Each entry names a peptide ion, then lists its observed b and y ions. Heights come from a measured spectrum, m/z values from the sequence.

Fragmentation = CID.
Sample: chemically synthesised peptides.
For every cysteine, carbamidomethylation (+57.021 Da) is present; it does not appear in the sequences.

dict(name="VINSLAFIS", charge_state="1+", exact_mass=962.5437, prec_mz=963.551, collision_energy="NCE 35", mz_values=[327.203,366.202,414.235,437.239,527.319,550.324,598.356,637.356,745.424,751.398,858.508,864.483], intensity_values=[9,3,20,10,61,9,84,17,473,113,999,8], annotation=["b3","y3","b4","y4","b5","y5","b6","y6","b7","y7","b8","y8"])

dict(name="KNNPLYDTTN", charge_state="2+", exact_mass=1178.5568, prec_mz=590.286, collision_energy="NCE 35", mz_values=[234.108,243.145,284.166,335.156,357.188,423.211,450.183,454.241,473.735,524.259,567.325,613.246,726.330,730.388,823.383,845.415,937.426,946.463,1047.510,1051.469], intensity_values=[78,19,2,58,158,7,315,19,59,262,607,358,25,999,247,200,45,172,286,18], annotation=["y2","b2","b5(2+)","y3","b3","b7(2+)","y4","b4","b8(2+)","b9(2+)","b5","y5","y6","b6","y7","b7","y8","b8","b9","y9"])

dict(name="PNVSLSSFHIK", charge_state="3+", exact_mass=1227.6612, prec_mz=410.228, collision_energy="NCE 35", mz_values=[147.113,199.132,212.103,260.197,272.666,311.171,316.182,359.698,397.256,398.203,416.240,459.756,485.243,509.290,511.287,541.785,544.324,566.311,598.320,631.356,685.352,718.388,831.472,832.420,918.504,969.479], intensity_values=[47,52,150,84,50,98,187,390,95,999,30,136,183,283,153,84,175,211,35,308,15,217,26,17,40,7], annotation=["y1","y3(2+)","b2","y2","y4(2+)","b3","y5(2+)","y6(2+)","y3","b4","y7(2+)","y8(2+)","b9(2+)","y9(2+)","b5","b10(2+)","y4","y10(2+)","b6","y5","b7","y6","y7","b8","y8","b9"])